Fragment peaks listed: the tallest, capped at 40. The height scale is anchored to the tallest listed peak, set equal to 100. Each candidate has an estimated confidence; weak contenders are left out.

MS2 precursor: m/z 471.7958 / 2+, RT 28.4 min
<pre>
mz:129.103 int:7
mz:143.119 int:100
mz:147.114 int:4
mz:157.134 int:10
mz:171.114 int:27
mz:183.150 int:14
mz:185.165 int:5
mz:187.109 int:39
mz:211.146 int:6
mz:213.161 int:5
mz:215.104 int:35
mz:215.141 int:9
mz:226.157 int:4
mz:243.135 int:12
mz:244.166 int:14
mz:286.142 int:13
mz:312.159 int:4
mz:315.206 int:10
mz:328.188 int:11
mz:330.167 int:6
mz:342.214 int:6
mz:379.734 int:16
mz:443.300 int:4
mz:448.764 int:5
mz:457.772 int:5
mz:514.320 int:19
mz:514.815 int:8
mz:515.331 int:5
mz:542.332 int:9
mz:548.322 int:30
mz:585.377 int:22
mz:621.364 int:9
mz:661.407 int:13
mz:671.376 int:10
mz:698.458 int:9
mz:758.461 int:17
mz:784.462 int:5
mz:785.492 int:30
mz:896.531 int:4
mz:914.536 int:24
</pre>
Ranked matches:
#1 AIPLYLPR, probability 90%
Modified residues: none; Elemental formula: C46H75N11O10; Measured neutral mass: 941.577 Da; Residues whose order the peaks leave open: A1-I2, Y5-R8
Ion assignments:
<pre>
mz:129.103 int:7 <none>
mz:143.119 int:100 <none>
mz:147.114 int:4 <none>
mz:157.134 int:10 <a2>
mz:171.114 int:27 <none>
mz:183.150 int:14 <none>
mz:185.165 int:5 <none>
mz:187.109 int:39 <none>
mz:211.146 int:6 <none>
mz:213.161 int:5 <none>
mz:215.104 int:35 <none>
mz:215.141 int:9 <none>
mz:226.157 int:4 <none>
mz:243.135 int:12 <none>
mz:244.166 int:14 <none>
mz:286.142 int:13 <none>
mz:312.159 int:4 <none>
mz:315.206 int:10 <none>
mz:328.188 int:11 <none>
mz:330.167 int:6 <none>
mz:342.214 int:6 <none>
mz:379.734 int:16 <y6++>
mz:443.300 int:4 <none>
mz:448.764 int:5 <none>
mz:457.772 int:5 <none>
mz:514.320 int:19 <none>
mz:514.815 int:8 <none>
mz:515.331 int:5 <none>
mz:542.332 int:9 <none>
mz:548.322 int:30 <y4>
mz:585.377 int:22 <none>
mz:621.364 int:9 <none>
mz:661.407 int:13 <y5>
mz:671.376 int:10 <none>
mz:698.458 int:9 <none>
mz:758.461 int:17 <y6>
mz:784.462 int:5 <none>
mz:785.492 int:30 <none>
mz:896.531 int:4 <none>
mz:914.536 int:24 <none>
</pre>
Further peaks fit a co-eluting peptide: AVDVLESLAAKAPK (3+), giving 147.114 [y1]; 171.114 [b2]; 244.166 [y2]; 286.142 [b3]; 443.300 [y4]; 698.458 [y7]; 785.492 [y8]; 914.536 [y9]

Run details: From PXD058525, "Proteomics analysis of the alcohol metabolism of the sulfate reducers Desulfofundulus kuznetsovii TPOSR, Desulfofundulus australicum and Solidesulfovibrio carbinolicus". Conditions of this sample: material: cells; genotype: wild type; treatment: electron donor: ethanol; dose: 20 mM; medium: sulfate basal medium with cobalt and vitamin B12; time: mid-exponential phase. The proteins had been digested by trypsin. Which instrument and fragmentation? Orbitrap Exploris 480 and HCD.